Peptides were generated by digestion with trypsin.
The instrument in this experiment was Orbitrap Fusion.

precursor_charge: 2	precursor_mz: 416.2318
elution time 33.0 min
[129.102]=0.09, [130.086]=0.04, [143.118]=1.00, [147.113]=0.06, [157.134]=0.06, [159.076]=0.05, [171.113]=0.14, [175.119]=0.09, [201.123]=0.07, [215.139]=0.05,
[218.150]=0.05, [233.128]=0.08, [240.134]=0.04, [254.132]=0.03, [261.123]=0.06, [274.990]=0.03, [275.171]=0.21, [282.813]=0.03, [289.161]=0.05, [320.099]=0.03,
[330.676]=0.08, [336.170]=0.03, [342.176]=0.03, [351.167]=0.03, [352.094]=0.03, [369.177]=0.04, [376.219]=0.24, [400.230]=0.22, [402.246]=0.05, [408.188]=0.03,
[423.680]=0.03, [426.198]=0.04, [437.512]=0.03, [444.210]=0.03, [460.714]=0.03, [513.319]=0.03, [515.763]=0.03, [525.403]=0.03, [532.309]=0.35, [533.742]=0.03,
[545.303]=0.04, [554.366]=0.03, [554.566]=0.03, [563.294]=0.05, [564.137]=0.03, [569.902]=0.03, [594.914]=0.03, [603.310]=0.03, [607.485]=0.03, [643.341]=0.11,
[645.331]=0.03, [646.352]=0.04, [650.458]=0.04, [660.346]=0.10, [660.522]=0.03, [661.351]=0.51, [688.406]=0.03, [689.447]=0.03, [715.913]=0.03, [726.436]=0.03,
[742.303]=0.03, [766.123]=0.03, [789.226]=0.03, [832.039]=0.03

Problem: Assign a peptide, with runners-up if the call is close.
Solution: GLEGVTGAK
Confidence: 99%

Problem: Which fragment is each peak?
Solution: 129.102 (y1-18), 130.086 (y1-17), 143.118 (a2), 147.113 (y1), 159.076 (internal-TG), 171.113 (b2), 201.123 (y2-17), 218.150 (y2), 275.171 (y3), 376.219 (y4), 532.309 (y6), 643.341 (y7-18), 661.351 (y7)

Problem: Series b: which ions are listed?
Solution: b2.

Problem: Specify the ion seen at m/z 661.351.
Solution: m/z 661.351: y7, the last 7 residues (EGVTGAK), charge 1+.

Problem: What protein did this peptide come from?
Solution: phosphoribosylamine--glycine ligase (CHLRE_18g749497v5, A0A2K3CNK2), residues 384 to 392 (not unique: other genes encoding it, 1).

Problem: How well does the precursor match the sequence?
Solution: The m/z should be 416.2322 in theory, so the error is -0.9 ppm.